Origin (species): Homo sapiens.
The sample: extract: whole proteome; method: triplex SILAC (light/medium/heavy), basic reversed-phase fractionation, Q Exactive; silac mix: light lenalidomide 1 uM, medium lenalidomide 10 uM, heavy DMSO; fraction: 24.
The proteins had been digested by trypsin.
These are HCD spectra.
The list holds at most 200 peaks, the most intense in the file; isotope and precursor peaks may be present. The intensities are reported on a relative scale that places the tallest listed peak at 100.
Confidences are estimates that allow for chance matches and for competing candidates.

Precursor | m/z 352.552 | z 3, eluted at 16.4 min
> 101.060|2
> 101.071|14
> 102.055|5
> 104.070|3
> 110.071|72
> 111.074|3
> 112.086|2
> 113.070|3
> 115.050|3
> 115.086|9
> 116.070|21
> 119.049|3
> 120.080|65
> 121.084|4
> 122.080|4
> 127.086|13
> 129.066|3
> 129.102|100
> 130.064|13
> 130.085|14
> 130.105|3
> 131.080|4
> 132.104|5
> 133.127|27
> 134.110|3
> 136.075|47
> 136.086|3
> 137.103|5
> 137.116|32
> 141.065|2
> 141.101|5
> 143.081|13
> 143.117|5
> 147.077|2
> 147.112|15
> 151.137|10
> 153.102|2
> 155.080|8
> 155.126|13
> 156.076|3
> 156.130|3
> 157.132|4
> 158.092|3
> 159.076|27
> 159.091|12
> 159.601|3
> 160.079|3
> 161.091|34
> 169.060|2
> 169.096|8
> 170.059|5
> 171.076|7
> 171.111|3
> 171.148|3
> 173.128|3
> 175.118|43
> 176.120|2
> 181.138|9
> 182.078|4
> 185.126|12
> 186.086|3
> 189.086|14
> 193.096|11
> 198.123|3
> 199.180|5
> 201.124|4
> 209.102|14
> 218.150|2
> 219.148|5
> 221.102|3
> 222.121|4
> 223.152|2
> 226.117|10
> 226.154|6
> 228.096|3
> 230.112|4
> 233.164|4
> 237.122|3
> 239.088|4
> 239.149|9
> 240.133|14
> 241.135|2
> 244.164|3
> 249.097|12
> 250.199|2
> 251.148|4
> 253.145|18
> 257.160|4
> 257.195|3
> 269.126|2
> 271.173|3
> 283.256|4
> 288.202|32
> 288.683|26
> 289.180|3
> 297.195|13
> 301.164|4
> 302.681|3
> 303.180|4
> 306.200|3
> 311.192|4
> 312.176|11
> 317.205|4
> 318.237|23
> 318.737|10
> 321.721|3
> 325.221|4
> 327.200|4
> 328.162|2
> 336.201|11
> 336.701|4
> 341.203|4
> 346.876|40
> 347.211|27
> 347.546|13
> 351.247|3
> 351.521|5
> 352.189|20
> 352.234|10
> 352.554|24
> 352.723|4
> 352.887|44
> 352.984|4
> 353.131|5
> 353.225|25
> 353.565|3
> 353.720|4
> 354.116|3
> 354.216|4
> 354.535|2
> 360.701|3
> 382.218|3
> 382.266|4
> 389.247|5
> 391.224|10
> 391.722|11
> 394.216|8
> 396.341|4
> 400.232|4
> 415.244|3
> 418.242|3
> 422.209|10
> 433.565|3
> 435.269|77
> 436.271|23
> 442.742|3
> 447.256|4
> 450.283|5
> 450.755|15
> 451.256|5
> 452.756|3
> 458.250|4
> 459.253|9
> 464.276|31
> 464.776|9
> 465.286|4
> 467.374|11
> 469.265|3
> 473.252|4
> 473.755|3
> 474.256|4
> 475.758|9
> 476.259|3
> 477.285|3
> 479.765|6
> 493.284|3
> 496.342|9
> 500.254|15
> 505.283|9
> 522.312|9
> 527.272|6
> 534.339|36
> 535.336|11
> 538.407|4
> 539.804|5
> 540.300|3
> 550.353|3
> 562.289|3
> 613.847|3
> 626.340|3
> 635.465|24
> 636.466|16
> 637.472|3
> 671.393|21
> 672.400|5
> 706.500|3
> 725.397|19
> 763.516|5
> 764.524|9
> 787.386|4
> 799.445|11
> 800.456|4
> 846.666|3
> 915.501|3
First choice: KKQHVFLR (prob. 99%)
Mods: none | Formula: C49H82N16O10 | Monoisotopic mass: 1054.6400 Da | Backbone bonds with an ion: 7 of 7 | Protein match: Inositol 1,4,5-trisphosphate-gated calcium channel ITPR1 (ITPR1, Q14643) | Observed mass: 1054.634 Da
What each peak is: 129.10 = b2(2+), 435.27 = y3, 110.07 = imm. H, 120.08 = imm. F, 175.12 = y1, 346.88 = prec-NH3(3+), 534.34 = y4, 288.20 = y2, 464.28 = y7(2+), 347.21 = prec-NH3(3+) isotope, 352.55 = prec(3+), 436.27 = y3 isotope, 671.39 = y5, 253.15 = b4-NH3(2+), 101.07 = imm. Q, 347.55 = prec-NH3(3+) 2nd isotope, 336.20 = y5(2+), 799.45 = y6, 391.72 = y6-NH3(2+), 505.28 = b4-NH3, 464.78 = y7(2+) isotope, 522.31 = b4, 394.22 = int KQH, 672.40 = y5 isotope, 800.46 = y6 isotope, 121.08 = imm. F isotope, 311.19 = b5(2+), 257.16 = int KQ, 400.23 = y6(2+), 336.70 = y5(2+) isotope, 418.24 = y3-NH3, 111.07 = imm. H isotope, 493.28 = int KQHV, 302.68 = b5-NH3(2+), 271.17 = y2-NH3, 257.20 = b2, 158.09 = y1-NH3, 112.09 = imm. R-NH3, 176.12 = y1 isotope